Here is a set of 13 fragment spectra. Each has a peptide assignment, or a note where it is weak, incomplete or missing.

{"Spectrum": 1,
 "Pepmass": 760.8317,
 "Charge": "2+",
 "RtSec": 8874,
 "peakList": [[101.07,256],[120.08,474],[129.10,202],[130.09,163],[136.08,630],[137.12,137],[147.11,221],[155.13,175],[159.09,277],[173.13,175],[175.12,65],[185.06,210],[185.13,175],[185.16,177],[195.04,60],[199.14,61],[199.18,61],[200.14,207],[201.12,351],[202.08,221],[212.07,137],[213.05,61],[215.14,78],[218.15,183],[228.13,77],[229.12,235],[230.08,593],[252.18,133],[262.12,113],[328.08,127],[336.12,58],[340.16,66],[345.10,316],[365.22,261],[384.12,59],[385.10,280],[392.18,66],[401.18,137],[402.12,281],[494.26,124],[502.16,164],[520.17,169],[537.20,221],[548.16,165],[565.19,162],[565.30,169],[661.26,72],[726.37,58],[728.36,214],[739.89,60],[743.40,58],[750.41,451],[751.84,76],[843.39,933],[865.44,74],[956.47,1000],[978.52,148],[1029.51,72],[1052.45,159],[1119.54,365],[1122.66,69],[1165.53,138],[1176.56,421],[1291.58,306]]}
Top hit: NN(+0.98)DGYIDYAEFAK (confidence 0.85); N(+0.98)NDGYIDYAEFAK (confidence 0.15)
Positional isomers that this scan does not fully resolve.
Calculated monoisotopic mass: 1519.6467 Da
Precursor error: +1.4 ppm
Explained intensity: 69%
From protein: Multiple coagulation factor deficiency protein 2 (MCFD2, Q8NI22)
Organism: Homo sapiens
Neutral mass: 1519.649 Da
Ions assigned, taking the likeliest candidate: 147.11 y1+, 218.15 y2+, 365.22 y3+, 494.26 y4+, 565.30 y5+, 728.36 y6+, 843.39 y7+, 956.47 y8+, 1119.54 y9+, 1176.56 y10+, 1291.58 y11+, 230.08 b2+, 345.10 b3+, 402.12 b4+, 565.19 b5+, 129.10 y1-H2O+, 130.09 y1-NH3+, 200.14 y2-H2O+, 201.12 y2-NH3+, 212.07 b2-H2O+, 213.05 b2-NH3+, 328.08 b3-NH3+, 384.12 b4-H2O+, 385.10 b4-NH3+, 548.16 b5-NH3+, 202.08 a2+, 537.20 a5+, 229.12 int. ID, 336.12 int. DGY, 392.18 int. YID, 120.08 imm. F, 136.08 imm. Y

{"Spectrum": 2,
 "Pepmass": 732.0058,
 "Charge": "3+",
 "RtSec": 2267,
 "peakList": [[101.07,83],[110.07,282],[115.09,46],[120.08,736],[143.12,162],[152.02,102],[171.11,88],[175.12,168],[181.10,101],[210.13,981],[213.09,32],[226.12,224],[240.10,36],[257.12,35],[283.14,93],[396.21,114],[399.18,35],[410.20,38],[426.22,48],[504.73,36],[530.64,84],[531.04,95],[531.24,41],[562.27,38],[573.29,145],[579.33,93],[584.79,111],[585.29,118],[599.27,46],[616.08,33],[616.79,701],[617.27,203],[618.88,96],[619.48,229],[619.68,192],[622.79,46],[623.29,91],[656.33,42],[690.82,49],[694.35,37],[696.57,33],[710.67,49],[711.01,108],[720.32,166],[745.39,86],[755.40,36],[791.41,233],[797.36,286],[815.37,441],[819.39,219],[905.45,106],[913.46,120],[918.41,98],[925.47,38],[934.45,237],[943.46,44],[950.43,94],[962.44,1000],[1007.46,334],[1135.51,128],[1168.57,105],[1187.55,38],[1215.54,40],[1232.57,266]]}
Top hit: RAEMEPTFPQGMVM(+15.99)FNHR (confidence 0.99)
Calculated monoisotopic mass: 2192.9918 Da
Precursor error: +1.7 ppm
Explained intensity: 75%
From protein: Zinc finger protein 281 (ZNF281, Q9Y2X9)
Organism: Homo sapiens
Neutral mass: 2192.996 Da
Ions assigned: 175.12 y1+, 426.22 y3+, 573.29 y4+, 720.32 y5+, 819.39 y6+, 410.20 y6++, 950.43 y7+, 1007.46 y8+, 1135.51 y9+, 1232.57 y10+, 616.79 y10++, 617.27 b5+, 815.37 b7+, 962.44 b8+, 1187.55 b10+, 622.79 b11++, 656.33 y5-CH4SO+, 755.40 y6-CH4SO+, 943.46 y8-CH4SO+, 1168.57 y10-CH4SO+, 1215.54 y10-NH3+, 584.79 y10-CH4SO++, 210.13 b2-H2O+, 797.36 b7-H2O+, 399.18 b7-H2O++, 934.45 a8+, 710.67 parent-CH4SO+++, 226.12 int. PQ, 283.14 int. PQG, 101.07 imm. Q, 110.07 imm. H, 120.08 imm. F, 585.29 y10-CH4SO++ iso1, 711.01 parent-CH4SO+++ iso1

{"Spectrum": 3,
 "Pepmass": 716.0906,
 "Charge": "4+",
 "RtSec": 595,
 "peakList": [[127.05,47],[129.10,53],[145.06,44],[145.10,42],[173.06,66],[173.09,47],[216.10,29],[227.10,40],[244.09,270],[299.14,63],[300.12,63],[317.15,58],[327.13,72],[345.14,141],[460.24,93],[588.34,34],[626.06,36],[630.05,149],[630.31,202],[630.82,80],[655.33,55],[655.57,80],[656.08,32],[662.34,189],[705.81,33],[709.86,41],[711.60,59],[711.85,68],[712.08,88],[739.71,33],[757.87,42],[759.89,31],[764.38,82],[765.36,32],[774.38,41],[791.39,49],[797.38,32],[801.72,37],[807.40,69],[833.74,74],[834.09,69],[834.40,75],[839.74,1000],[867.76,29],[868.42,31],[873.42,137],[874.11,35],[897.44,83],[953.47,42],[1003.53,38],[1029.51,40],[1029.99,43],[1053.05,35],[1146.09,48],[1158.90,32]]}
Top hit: GDATPEGEKATEKEN(+0.98)GDKSEAQKPSEK (confidence 0.75); GDATPEGEKATEKENGDKSEAQ(+0.98)KPSEK (confidence 0.10)
Positional isomers that this scan does not fully resolve.
From protein: Hypoxia up-regulated protein 1 (HYOU1, Q9Y4L1)
Organism: Homo sapiens
Neutral mass: 2860.333 Da
Ions assigned, taking the likeliest candidate: 460.24 y4+, 588.34 y5+, 709.86 y13++, 774.38 y14++, 953.47 y17++, 1053.05 y19++, 764.38 y21+++, 807.40 y22+++, 839.74 y23+++, 873.42 y24+++, 655.33 y24++++, 173.06 b2+, 244.09 b3+, 345.14 b4+, 833.74 b24+++, 129.10 y1-H2O+, 173.09 y3-H2O++, 765.36 y14-H2O++, 327.13 b4-H2O+, 145.06 a2+, 216.10 a3+, 317.15 a4+, 711.60 parent-H2O++++, 711.85 parent-NH3++++, 227.10 int. PE

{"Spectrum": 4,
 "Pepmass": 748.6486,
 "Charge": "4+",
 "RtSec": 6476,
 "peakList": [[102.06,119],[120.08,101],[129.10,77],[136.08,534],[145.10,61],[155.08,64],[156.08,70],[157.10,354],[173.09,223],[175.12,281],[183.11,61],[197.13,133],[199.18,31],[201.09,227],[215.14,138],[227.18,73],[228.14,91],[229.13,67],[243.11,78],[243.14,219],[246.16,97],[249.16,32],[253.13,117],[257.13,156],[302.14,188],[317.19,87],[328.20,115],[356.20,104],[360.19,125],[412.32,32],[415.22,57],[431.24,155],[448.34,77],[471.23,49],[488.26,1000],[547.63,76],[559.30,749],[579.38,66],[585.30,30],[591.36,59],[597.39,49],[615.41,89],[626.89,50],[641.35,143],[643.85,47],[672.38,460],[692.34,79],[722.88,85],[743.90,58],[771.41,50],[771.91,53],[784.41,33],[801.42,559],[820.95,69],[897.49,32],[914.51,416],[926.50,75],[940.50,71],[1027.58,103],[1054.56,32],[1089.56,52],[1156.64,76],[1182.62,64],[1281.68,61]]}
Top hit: ISVGAPVYM(+15.99)AAVIEYLAAEILELAGNAAR (confidence 0.70); IGVGAPVYM(+15.99)AAVLEYLTAEILELAGNAAR (confidence 0.20)
The evidence is split between these peptides.
Neutral mass: 2990.565 Da
Ions assigned, taking the likeliest candidate: 175.12 y1+, 246.16 y2+, 317.19 y3+, 431.24 y4+, 488.26 y5+, 559.30 y6+, 672.38 y7+, 801.42 y8+, 914.51 y9+, 1027.58 y10+, 1156.64 y11+, 229.13 y2-NH3+, 471.23 y5-NH3+, 784.41 y8-NH3+, 1281.68 y13-NH3+, 641.35 y13-NH3++, 183.11 b2-H2O+, 129.10 int. VG-CO, 157.10 int. VG, 173.09 int. AE-CO, 197.13 int. PV, 199.18 int. IL-CO, 201.09 int. AE, 227.18 int. IL, 228.14 int. VGA, 257.13 int. NAA, 356.20 int. LAGN, 360.19 int. PVY, 102.06 imm. E, 136.08 imm. Y

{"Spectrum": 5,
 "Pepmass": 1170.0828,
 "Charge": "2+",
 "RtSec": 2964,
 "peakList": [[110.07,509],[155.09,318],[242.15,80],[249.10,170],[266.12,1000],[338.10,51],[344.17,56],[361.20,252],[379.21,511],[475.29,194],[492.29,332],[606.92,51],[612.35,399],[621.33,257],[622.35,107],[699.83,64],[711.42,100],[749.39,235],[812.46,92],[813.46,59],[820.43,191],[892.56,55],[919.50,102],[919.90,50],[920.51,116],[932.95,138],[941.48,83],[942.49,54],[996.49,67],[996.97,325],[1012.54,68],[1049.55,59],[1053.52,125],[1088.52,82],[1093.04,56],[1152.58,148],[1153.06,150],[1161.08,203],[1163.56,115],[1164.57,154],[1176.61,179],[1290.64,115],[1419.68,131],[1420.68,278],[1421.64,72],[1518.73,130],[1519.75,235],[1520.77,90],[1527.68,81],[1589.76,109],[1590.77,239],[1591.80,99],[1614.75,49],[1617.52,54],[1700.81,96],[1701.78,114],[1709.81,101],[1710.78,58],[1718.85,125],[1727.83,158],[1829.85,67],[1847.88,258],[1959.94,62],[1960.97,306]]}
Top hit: HQILEQ(+0.98)AVEDYAETVHQLSK (confidence 0.75); HQILEQAVEDYAETVHQLSK as its M+1 isotope (confidence 0.20)
Deamidation and a 13C precursor both add about 1 Da.
From protein: Spectrin beta chain, non-erythrocytic 1 (SPTBN1, Q01082)
Organism: Homo sapiens
Neutral mass: 2338.151 Da
Ions assigned, taking the likeliest candidate: 475.29 y4+, 612.35 y5+, 711.42 y6+, 812.46 y7+, 1012.54 y9+, 1290.64 y11+, 1419.68 y12+, 1518.73 y13+, 1589.76 y14+, 1718.85 y15+, 1847.88 y16+, 1960.97 y17+, 266.12 b2+, 379.21 b3+, 492.29 b4+, 621.33 b5+, 1164.57 b10+, 699.83 b12++, 1527.68 b13+, 1727.83 b15+, 932.95 b16++, 996.97 b17++, 1053.52 b18++, 1700.81 y15-H2O+, 1701.78 y15-NH3+, 1829.85 y16-H2O+, 1093.04 y19-NH3++, 249.10 b2-NH3+, 361.20 b3-H2O+, 1709.81 b15-H2O+, 1710.78 b15-NH3+, 1088.52 b19-NH3++, 1161.08 parent-H2O++, 242.15 int. QI, 110.07 imm. H

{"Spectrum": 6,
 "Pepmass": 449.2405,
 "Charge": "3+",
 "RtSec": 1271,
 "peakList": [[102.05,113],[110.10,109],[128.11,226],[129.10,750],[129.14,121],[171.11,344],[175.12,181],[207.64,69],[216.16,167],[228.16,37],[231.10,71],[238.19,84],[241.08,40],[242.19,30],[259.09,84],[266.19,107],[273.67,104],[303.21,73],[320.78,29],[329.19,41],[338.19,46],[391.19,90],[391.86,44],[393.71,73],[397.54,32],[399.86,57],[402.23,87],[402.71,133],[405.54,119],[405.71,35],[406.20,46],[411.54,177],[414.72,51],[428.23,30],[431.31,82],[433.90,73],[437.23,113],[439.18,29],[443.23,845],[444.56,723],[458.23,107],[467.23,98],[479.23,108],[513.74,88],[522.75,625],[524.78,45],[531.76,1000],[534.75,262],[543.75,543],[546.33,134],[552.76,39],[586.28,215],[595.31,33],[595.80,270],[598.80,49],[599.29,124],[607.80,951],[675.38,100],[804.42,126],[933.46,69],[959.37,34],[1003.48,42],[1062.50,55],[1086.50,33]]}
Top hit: (+42.01)-LKEEEEDKKR (confidence 0.90)
Calculated monoisotopic mass: 1344.6885 Da
Precursor error: +8.3 ppm
Explained intensity: 46%
From protein: Calreticulin (CALR, P27797)
Organism: Homo sapiens
Neutral mass: 1344.700 Da
Ions assigned: 175.12 y1+, 303.21 y2+, 431.31 y3+, 216.16 y3++, 546.33 y4+, 273.67 y4++, 338.19 y5++, 804.42 y6+, 402.71 y6++, 933.46 y7+, 467.23 y7++, 1062.50 y8+, 531.76 y8++, 595.80 y9++, 397.54 y9+++, 207.64 y3-NH3++, 329.19 y5-H2O++, 393.71 y6-H2O++, 458.23 y7-H2O++, 522.75 y8-H2O++, 266.19 b2-H2O+, 128.11 a1+, 443.23 parent-H2O+++, 231.10 int. EE-CO, 241.08 int. EE-H2O, 259.09 int. EE, 102.05 imm. E

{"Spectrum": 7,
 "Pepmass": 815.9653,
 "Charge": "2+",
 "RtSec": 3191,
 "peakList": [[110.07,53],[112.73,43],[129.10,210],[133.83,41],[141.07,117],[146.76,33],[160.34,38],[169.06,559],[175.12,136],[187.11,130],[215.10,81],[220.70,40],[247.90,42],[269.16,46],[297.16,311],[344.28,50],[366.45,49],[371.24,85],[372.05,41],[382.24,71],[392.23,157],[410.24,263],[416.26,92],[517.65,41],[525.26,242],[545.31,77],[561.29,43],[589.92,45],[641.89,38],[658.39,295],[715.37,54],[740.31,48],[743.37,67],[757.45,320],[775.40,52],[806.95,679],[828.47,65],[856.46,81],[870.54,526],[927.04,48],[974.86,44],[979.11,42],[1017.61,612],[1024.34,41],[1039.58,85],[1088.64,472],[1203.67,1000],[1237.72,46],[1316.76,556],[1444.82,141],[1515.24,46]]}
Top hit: (+42.01)-SGKLDAFLVLEQLR (confidence 0.99)
Calculated monoisotopic mass: 1629.9090 Da
Precursor error: +4.3 ppm
Explained intensity: 73%
From protein: Myosin-11 (MYH11, P35749)
Organism: Homo sapiens
Neutral mass: 1629.916 Da
Ions assigned: 175.12 y1+, 416.26 y3+, 545.31 y4+, 658.39 y5+, 757.45 y6+, 870.54 y7+, 1017.61 y8+, 1088.64 y9+, 1203.67 y10+, 1316.76 y11+, 169.06 b2-H2O+, 297.16 b3-H2O+, 410.24 b4-H2O+, 525.26 b5-H2O+, 743.37 b7-H2O+, 806.95 parent-H2O++

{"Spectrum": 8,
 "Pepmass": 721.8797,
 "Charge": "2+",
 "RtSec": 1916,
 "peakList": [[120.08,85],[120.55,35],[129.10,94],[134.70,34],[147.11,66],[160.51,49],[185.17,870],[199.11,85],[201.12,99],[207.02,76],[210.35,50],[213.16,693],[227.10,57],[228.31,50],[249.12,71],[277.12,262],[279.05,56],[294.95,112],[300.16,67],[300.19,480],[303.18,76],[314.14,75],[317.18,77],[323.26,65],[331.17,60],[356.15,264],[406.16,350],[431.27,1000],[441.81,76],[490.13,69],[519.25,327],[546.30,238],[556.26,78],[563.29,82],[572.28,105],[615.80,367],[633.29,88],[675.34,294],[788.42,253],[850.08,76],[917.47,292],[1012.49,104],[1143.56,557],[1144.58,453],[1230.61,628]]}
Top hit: VLSPEELEDRQK (confidence 0.99)
Calculated monoisotopic mass: 1441.7413 Da
Precursor error: +2.5 ppm
Explained intensity: 71%
From protein: Chromodomain-helicase-DNA-binding protein 1-like (CHD1L, Q86WJ1)
Organism: Homo sapiens
Neutral mass: 1441.745 Da
Ions assigned: 147.11 y1+, 431.27 y3+, 546.30 y4+, 675.34 y5+, 788.42 y6+, 917.47 y7+, 1143.56 y9+, 572.28 y9++, 1230.61 y10+, 615.80 y10++, 213.16 b2+, 300.19 b3+, 1012.49 b9+, 129.10 y1-H2O+, 563.29 y9-H2O++, 185.17 a2+, 199.11 int. PE-CO, 201.12 int. LS, 227.10 int. PE, 314.14 int. SPE, 356.15 int. PEE

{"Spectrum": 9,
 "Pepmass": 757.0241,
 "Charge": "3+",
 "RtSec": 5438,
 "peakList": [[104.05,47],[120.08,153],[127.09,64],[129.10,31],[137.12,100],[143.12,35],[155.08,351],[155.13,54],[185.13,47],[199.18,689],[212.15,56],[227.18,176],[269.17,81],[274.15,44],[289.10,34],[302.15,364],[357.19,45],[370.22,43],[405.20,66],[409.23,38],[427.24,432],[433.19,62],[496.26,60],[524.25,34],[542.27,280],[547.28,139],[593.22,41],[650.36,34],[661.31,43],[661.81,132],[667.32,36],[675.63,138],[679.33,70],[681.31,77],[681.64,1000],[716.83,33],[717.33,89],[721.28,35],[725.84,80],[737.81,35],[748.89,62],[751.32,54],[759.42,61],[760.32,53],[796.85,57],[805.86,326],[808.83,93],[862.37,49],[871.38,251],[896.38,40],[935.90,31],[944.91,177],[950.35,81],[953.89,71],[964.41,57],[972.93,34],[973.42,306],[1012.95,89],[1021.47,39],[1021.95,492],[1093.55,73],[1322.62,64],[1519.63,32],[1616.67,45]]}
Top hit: IIPGFMC(+57.02)QGGDFTRPN(+0.98)GTGDK (confidence 0.90)
Calculated monoisotopic mass: 2268.0303 Da
Precursor error: +8.9 ppm
Explained intensity: 57%
Neutral mass: 2268.050 Da
Ions assigned: 1093.55 y10+, 547.28 y10++, 1322.62 y13+, 661.81 y13++, 725.84 y14++, 805.86 y15++, 871.38 y16++, 944.91 y17++, 973.42 y18++, 1021.95 y19++, 681.64 y19+++, 227.18 b2+, 129.10 y1-H2O+, 716.83 y14-H2O++, 717.33 y14-NH3++, 796.85 y15-H2O++, 862.37 y16-H2O++, 935.90 y17-H2O++, 964.41 y18-H2O++, 1012.95 y19-H2O++, 199.18 a2+, 104.05 imm. M, 120.08 imm. F

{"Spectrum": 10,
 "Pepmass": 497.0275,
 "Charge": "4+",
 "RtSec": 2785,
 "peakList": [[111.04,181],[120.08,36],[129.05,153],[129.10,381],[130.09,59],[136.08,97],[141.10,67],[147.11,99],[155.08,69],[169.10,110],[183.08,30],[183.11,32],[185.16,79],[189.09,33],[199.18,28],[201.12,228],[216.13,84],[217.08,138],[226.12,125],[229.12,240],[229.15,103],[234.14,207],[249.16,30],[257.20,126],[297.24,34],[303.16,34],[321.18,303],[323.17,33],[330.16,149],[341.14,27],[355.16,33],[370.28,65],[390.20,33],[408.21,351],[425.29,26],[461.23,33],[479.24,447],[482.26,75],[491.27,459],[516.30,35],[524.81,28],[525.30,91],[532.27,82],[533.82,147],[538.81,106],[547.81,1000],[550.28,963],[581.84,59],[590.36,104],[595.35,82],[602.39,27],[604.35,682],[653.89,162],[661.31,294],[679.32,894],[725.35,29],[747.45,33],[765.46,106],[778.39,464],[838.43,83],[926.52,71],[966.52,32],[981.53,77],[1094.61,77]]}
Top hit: KKPAGPSVSELIVQ(+0.98)AASSSK (confidence 0.99)
Calculated monoisotopic mass: 1984.0841 Da
Precursor error: -1.6 ppm
Explained intensity: 85%
From protein: Histone H1.1 (H1-1, Q02539)
Organism: Homo sapiens
Neutral mass: 1984.081 Da
Ions assigned: 147.11 y1+, 234.14 y2+, 321.18 y3+, 408.21 y4+, 479.24 y5+, 550.28 y6+, 679.32 y7+, 778.39 y8+, 257.20 b2+, 129.10 b2++, 425.29 b4+, 765.46 b8+, 981.53 b10+, 491.27 b10++, 1094.61 b11+, 547.81 b11++, 604.35 b12++, 653.89 b13++, 130.09 y1-NH3+, 216.13 y2-H2O+, 303.16 y3-H2O+, 390.20 y4-H2O+, 461.23 y5-H2O+, 532.27 y6-H2O+, 661.31 y7-H2O+, 747.45 b8-H2O+, 482.26 b10-H2O++, 538.81 b11-H2O++, 595.35 b12-H2O++, 141.10 int. PA-CO, 155.08 int. GP, 169.10 int. PA, 189.09 int. SE-CO, 201.12 int. VQ(+0.98)-CO, 217.08 int. SE, 226.12 int. PAG, 229.12 int. VQ(+0.98), 323.17 int. PAGP, 330.16 int. SEL

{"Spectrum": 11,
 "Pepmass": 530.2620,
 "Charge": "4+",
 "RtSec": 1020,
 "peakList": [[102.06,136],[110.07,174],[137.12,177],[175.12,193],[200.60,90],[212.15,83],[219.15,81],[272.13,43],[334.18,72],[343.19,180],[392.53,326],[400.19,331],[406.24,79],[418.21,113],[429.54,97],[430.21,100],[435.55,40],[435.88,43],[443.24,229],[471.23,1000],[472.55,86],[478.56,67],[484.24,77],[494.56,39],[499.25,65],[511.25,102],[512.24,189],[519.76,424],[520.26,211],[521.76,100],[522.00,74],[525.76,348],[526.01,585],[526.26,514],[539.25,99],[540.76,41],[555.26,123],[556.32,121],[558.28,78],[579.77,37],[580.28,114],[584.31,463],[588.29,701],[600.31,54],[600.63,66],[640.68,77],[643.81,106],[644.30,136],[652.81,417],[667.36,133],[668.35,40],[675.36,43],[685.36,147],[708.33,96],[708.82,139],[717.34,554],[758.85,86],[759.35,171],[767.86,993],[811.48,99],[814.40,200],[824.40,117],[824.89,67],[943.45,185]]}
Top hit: RDQALTEEHARQQHNER (confidence 0.99)
Calculated monoisotopic mass: 2117.0111 Da
Precursor error: +3.7 ppm
Explained intensity: 84%
From protein: Alpha-actinin-1 (ACTN1, P12814)
Organism: Homo sapiens
Neutral mass: 2117.019 Da
Ions assigned: 175.12 y1+, 418.21 y3+, 555.26 y4+, 484.24 y7++, 519.76 y8++, 588.29 y9++, 392.53 y9+++, 652.81 y10++, 435.55 y10+++, 717.34 y11++, 478.56 y11+++, 767.86 y12++, 512.24 y12+++, 824.40 y13++, 272.13 b2+, 400.19 b3+, 200.60 b3++, 471.23 b4+, 584.31 b5+, 685.36 b6+, 343.19 b6++, 814.40 b7+, 943.45 b8+, 540.76 b9++, 511.25 y8-NH3++, 579.77 y9-NH3++, 643.81 y10-H2O++, 644.30 y10-NH3++, 708.33 y11-H2O++, 708.82 y11-NH3++, 758.85 y12-H2O++, 759.35 y12-NH3++, 667.36 b6-H2O+, 334.18 b6-H2O++, 443.24 a4+, 556.32 a5+, 525.76 parent-H2O++++, 526.01 parent-NH3++++, 102.06 imm. E, 110.07 imm. H, 435.88 y10+++ iso1, 526.26 parent-NH3++++ iso1

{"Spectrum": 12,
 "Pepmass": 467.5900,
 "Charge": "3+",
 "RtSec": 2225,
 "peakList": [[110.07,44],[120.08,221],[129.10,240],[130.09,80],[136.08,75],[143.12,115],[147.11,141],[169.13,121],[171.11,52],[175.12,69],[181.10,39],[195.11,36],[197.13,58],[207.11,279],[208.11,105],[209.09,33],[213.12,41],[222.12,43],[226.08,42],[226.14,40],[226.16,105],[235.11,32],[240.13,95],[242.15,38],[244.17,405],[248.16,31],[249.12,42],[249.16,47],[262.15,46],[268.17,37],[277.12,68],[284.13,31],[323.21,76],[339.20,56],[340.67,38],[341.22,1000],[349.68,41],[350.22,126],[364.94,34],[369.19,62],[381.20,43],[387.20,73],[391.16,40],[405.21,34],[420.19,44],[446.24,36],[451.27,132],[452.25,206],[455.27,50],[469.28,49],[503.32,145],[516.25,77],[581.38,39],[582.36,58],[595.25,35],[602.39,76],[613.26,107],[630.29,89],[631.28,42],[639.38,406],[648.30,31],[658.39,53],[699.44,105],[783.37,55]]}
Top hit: EKFENLGIQPPK as its M+1 isotope (confidence 0.90)
Calculated monoisotopic mass: 1398.7507 Da
Explained intensity: 62%
From protein: 26S proteasome regulatory subunit 6A (PSMC3, P17980)
Organism: Homo sapiens
Neutral mass: 1399.748 Da (M+1 peak)
Ions assigned: 147.11 y1+, 244.17 y2+, 341.22 y3+, 171.11 y3++, 469.28 y4+, 582.36 y5+, 639.38 y6+, 405.21 b3+, 648.30 b5+, 381.20 b6++, 129.10 y1-H2O+, 130.09 y1-NH3+, 226.16 y2-H2O+, 323.21 y3-H2O+, 451.27 y4-H2O+, 452.25 y4-NH3+, 240.13 b2-H2O+, 387.20 b3-H2O+, 516.25 b4-H2O+, 630.29 b5-H2O+, 631.28 b5-NH3+, 195.11 int. PP, 242.15 int. IQ, 249.12 int. FE-CO, 277.12 int. FE, 339.20 int. IQP, 391.16 int. FEN, 120.08 imm. F

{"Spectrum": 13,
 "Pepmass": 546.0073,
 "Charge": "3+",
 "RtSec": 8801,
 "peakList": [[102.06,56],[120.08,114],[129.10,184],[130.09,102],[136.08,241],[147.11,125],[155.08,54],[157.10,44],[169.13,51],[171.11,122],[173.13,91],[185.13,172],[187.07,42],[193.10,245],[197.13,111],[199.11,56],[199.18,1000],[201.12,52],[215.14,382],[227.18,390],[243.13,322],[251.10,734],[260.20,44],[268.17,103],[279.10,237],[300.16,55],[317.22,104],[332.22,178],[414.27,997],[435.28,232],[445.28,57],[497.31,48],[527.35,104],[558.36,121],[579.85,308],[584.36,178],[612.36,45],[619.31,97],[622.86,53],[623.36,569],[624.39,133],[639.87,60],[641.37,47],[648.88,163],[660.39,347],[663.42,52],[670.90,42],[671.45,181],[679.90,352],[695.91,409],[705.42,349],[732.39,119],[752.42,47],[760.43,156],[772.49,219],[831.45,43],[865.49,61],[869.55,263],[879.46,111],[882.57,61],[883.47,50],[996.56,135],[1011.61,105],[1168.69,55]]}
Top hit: LLLEGVENKLIPGLK (confidence 0.99)
Calculated monoisotopic mass: 1634.9971 Da
Precursor error: +1.8 ppm
Explained intensity: 40%
From protein: Long-chain-fatty-acid--CoA ligase 1 (ACSL1, P33121)
Organism: Homo sapiens
Neutral mass: 1635.000 Da
Ions assigned: 147.11 y1+, 260.20 y2+, 317.22 y3+, 414.27 y4+, 527.35 y5+, 882.57 y8+, 1011.61 y9+, 584.36 y11++, 648.88 y12++, 705.42 y13++, 227.18 b2+, 996.56 b9+, 129.10 y1-H2O+, 130.09 y1-NH3+, 497.31 y9-H2O++, 639.87 y12-H2O++, 679.90 b13-H2O++, 199.18 a2+, 268.17 int. IPG, 300.16 int. LEG, 102.06 imm. E

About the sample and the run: The sample was obtained from Homo sapiens. Digestion enzyme: trypsin. Acquired with HCD fragmentation.